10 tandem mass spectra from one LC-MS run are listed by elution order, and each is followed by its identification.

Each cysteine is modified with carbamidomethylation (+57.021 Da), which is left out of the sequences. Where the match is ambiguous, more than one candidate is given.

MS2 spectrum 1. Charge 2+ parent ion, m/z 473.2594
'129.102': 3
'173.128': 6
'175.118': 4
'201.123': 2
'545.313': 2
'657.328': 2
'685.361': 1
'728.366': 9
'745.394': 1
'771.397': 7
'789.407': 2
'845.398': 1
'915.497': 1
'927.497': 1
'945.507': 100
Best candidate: SLAERVDR, probability 90%
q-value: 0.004
From protein: Actin-binding protein WASF2 (WASF2, Q9Y6W5)
Neutral mass: 944.504 Da
Order not fixed by the main ion series: S1-L2, A3-E4, R5-D7
Peak assignments: {"a2": 173.128, "y1": 175.118, "b2": 201.123, "y4": 545.313, "y5-NH3": 657.328, "y6-NH3": 728.366, "y6": 745.394, "b7": 771.397, "p": 945.507}

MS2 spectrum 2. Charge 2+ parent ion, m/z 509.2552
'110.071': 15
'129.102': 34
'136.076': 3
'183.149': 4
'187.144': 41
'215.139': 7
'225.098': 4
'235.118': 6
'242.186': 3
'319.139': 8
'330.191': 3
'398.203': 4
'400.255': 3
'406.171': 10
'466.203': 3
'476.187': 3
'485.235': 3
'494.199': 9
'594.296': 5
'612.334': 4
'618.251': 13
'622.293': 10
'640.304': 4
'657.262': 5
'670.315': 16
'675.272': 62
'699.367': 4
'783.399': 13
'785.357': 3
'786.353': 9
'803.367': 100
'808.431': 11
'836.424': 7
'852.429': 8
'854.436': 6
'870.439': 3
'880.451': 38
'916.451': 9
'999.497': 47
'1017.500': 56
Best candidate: TLKGPDSHY, probability 99%
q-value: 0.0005
Neutral mass: 1016.496 Da
Order not fixed by the main ion series: P5-D6
Peak assignments: {"immonium H": 110.071, "immonium Y": 136.076, "a2": 187.144, "b2": 215.139, "int SH": 225.098, "int LK": 242.186, "y2": 319.139, "int KGPD": 398.203, "b4": 400.255, "y3": 406.171, "b6": 612.334, "y5": 618.251, "y6-H2O": 657.262, "y6": 675.272, "b7": 699.367, "y7-H2O": 785.357, "y7": 803.367, "a8": 808.431, "b8": 836.424, "y8": 916.451, "p": 1017.500}

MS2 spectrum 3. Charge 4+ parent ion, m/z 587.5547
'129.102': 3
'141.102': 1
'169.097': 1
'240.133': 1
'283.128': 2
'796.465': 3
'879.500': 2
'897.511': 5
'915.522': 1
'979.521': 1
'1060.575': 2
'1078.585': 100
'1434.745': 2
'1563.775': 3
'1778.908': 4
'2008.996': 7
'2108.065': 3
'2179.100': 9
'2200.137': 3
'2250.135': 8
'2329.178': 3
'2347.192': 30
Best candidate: PAAVTESKEGTEASASKGLEKKE, probability 90%
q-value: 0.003
From protein: Signal peptide peptidase (HM13, Q8TCT9)
Neutral mass: 2346.190 Da
Order not fixed by the main ion series: T5-E6, S7-K8, G10-K22
Peak assignments: {"a2": 141.102, "b2": 169.097, "b3": 240.133, "y14": 1434.745, "y15": 1563.775, "y17": 1778.908, "y19": 2008.996, "y20": 2108.065, "y21": 2179.100, "b22": 2200.137, "y22": 2250.135, "p": 2347.192}

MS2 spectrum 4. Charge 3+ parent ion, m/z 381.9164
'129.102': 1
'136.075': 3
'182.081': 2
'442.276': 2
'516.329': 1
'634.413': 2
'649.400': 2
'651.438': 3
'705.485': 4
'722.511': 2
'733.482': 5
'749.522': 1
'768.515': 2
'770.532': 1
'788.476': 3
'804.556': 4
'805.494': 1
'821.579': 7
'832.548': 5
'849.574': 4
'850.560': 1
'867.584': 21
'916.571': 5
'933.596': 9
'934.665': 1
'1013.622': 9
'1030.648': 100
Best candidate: LPKRLRVVY, probability 99%
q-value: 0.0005
From protein: Sterol regulatory element-binding protein cleavage-activating protein (SCAP, Q12770)
Neutral mass: 1142.727 Da
Order not fixed by the main ion series: L5-V8
Peak assignments: {"immonium Y": 136.075, "y1": 182.081, "y5": 649.400, "int PKRLR": 651.438, "y6-NH3": 788.476, "y6": 805.494, "y7-NH3": 916.571, "y7": 933.596, "y8-NH3": 1013.622, "y8": 1030.648}

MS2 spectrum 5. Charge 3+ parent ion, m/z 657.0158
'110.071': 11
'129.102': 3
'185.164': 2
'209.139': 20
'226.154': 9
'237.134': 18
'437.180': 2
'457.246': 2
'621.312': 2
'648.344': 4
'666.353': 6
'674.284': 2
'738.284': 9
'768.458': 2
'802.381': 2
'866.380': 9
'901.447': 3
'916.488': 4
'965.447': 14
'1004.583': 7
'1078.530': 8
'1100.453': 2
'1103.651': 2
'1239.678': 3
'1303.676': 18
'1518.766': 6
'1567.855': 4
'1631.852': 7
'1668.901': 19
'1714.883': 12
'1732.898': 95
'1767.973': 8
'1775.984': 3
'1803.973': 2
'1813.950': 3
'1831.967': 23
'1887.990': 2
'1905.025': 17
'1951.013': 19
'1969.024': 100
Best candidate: HVTLSQPKIVKWDRDM[Oxidation], probability 99%
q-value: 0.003
From protein: Beta-2-microglobulin (B2M, P61769)
Neutral mass: 1968.026 Da
Order not fixed by the main ion series: S5-Q6, P7-K8, W12-D13, R14-D15
Peak assignments: {"immonium H": 110.071, "a2": 209.139, "int PK": 226.154, "b2": 237.134, "y3": 437.180, "b6-H2O": 648.344, "b6": 666.353, "y5-CH4SO": 674.284, "y5": 738.284, "y6-CH4SO": 802.381, "y6": 866.380, "y7-CH4SO": 901.447, "y15++": 916.488, "y7": 965.447, "b9": 1004.583, "y8": 1078.530, "b10": 1103.651, "y10-CH4SO": 1239.678, "y10": 1303.676, "y12": 1518.766, "y13-CH4SO": 1567.855, "y13": 1631.852, "y14-CH4SO": 1668.901, "y14-H2O": 1714.883, "y14": 1732.898, "y15-CH4SO": 1767.973, "a15": 1775.984, "b15": 1803.973, "y15-H2O": 1813.950, "y15": 1831.967, "p": 1969.024}

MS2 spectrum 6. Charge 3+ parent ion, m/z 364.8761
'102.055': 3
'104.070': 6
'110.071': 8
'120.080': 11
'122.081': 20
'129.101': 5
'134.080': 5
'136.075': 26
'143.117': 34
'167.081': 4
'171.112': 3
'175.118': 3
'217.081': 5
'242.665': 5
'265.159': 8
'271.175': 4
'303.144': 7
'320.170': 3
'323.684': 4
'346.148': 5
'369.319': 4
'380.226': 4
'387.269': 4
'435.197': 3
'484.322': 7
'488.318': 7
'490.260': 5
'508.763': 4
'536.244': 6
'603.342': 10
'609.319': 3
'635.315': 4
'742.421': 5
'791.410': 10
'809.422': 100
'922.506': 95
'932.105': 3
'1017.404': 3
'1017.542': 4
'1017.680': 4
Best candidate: GLYRDTVRL, probability 99%
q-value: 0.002
From protein: eIF-2-alpha kinase GCN2 (EIF2AK4, Q9P2K8)
Neutral mass: 1091.606 Da
Order not fixed by the main ion series: G1-L2, V7-L9
Peak assignments: {"immonium Y": 136.075, "a2": 143.117, "b2": 171.112, "int DT": 217.081, "y2-NH3": 271.175, "int YR": 320.170, "y6++": 380.226, "y3": 387.269, "int YRD": 435.197, "y4": 488.318, "int YRDT": 536.244, "y5": 603.342, "y6-NH3": 742.421, "y7": 922.506}

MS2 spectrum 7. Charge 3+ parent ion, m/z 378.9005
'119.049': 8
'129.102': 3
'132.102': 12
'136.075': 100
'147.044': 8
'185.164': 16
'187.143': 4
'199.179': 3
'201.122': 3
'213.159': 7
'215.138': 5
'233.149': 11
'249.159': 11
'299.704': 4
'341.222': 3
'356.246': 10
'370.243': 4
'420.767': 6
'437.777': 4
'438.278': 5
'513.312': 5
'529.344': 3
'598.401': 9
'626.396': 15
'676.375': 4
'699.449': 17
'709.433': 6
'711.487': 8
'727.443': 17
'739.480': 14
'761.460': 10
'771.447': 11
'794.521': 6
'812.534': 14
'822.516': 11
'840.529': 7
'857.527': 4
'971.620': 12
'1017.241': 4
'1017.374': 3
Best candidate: YLDRKLLTL, probability 98%
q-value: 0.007
From protein: Tyrosine-protein kinase SYK (SYK, P43405)
Neutral mass: 1133.680 Da
Order not fixed by the main ion series: L2-K5
Peak assignments: {"y1": 132.102, "immonium Y": 136.075, "y2-H2O": 215.138, "y2": 233.149, "a2": 249.159, "y7-H2O++": 420.767, "int LDRK": 513.312, "b5": 676.375, "b6-H2O": 771.447, "y7-H2O": 840.529, "y8": 971.620}

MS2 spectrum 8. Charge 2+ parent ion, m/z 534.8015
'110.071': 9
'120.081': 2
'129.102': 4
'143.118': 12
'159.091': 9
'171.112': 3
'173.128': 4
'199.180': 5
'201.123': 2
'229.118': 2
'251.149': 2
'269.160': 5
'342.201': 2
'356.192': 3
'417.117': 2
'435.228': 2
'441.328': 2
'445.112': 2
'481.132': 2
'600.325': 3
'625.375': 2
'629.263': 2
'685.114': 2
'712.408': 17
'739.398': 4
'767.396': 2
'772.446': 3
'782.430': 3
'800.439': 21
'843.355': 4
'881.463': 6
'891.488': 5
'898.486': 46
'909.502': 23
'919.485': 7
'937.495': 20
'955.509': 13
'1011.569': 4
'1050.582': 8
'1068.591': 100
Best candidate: GLWSRISHL, probability 99%
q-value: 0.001
Neutral mass: 1067.588 Da
Order not fixed by the main ion series: none
Peak assignments: {"immonium H": 110.071, "a2": 143.118, "immonium W": 159.091, "b2": 171.112, "int IS-CO": 173.128, "int IS": 201.123, "y2-H2O": 251.149, "y2": 269.160, "y3": 356.192, "b5": 600.325, "y5": 625.375, "y6": 712.408, "a7": 772.446, "b7-H2O": 782.430, "b7": 800.439, "y7-NH3": 881.463, "y7": 898.486, "a8": 909.502, "b8-H2O": 919.485, "b8": 937.495, "y8": 1011.569, "p": 1068.591}

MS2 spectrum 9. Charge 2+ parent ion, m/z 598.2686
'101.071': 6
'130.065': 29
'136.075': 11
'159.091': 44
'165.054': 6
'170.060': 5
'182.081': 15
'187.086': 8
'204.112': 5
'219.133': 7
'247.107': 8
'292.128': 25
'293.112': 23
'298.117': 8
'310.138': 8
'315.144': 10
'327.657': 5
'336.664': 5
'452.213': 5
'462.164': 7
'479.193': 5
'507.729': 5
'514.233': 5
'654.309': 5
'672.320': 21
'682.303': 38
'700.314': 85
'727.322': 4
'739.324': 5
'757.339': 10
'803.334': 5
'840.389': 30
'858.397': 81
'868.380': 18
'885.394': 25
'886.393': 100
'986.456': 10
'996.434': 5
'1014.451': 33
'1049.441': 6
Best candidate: EGRNGWWQY, probability 99%
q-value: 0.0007
From protein: E3 ubiquitin-protein ligase RNF146 (RNF146, Q9NTX7)
Neutral mass: 1194.523 Da
Order not fixed by the main ion series: E1-N4
Peak assignments: {"immonium Q": 101.071, "immonium Y": 136.075, "immonium W": 159.091, "y1": 182.081, "y2-H2O": 292.128, "y2-NH3": 293.112, "y2": 310.138, "int WQ": 315.144, "y3-NH3": 479.193, "b8++": 507.729, "b5": 514.233, "a6": 672.320, "b6": 700.314, "y5": 739.324, "a7": 858.397, "b7-H2O": 868.380, "b7": 886.393, "a8": 986.456, "b8-H2O": 996.434, "b8": 1014.451}

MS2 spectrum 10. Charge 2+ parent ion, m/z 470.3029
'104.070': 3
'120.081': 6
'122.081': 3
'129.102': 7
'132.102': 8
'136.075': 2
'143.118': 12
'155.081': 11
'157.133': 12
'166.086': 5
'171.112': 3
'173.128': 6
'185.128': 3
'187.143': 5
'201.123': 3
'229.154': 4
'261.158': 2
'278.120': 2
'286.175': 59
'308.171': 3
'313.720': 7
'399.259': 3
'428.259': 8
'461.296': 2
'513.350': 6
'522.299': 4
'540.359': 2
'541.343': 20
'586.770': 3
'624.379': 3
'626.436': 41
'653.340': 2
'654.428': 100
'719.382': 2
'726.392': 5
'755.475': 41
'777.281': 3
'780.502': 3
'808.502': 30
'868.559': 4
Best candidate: ALSRLLPGL, probability 99%
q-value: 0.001
From protein: Dynein axonemal assembly factor 5 (DNAAF5, Q86Y56)
Neutral mass: 938.591 Da
Order not fixed by the main ion series: S3-R4, P7-G8
Peak assignments: {"y1": 132.102, "int PG": 155.081, "a2": 157.133, "y2-H2O": 171.112, "int LS-CO": 173.128, "b2": 185.128, "int LS": 201.123, "y3": 286.175, "y4": 399.259, "b4": 428.259, "p-H2O++": 461.296, "a5": 513.350, "b5": 541.343, "a6": 626.436, "b6": 654.428, "y7": 755.475, "a8": 780.502, "b8": 808.502, "y8": 868.559}

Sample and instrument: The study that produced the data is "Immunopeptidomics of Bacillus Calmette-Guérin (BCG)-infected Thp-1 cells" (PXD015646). PMA-differentiated THP-1 cells infected with BCG-GFP; lysis, immunoprecipitation with W6/32 (HLA class I), acid elution, RP-HPLC cleanup into two pooled fractions (odd/even); nanoLC-MS/MS on Orbitrap Fusion Lumos, HCD, searched with no enzyme specificity. Sample conditions: organism: Homo sapiens infected with Mycobacterium bovis BCG; strain: THP-1; material: macrophage-like cells (PMA-differentiated); treatment: infection with BCG-GFP; extract: HLA class I-bound peptides (W6/32 immunoprecipitation); fraction: pooled odd HPLC fractions. The samples were not digested with a protease. Acquired on Orbitrap Fusion Lumos.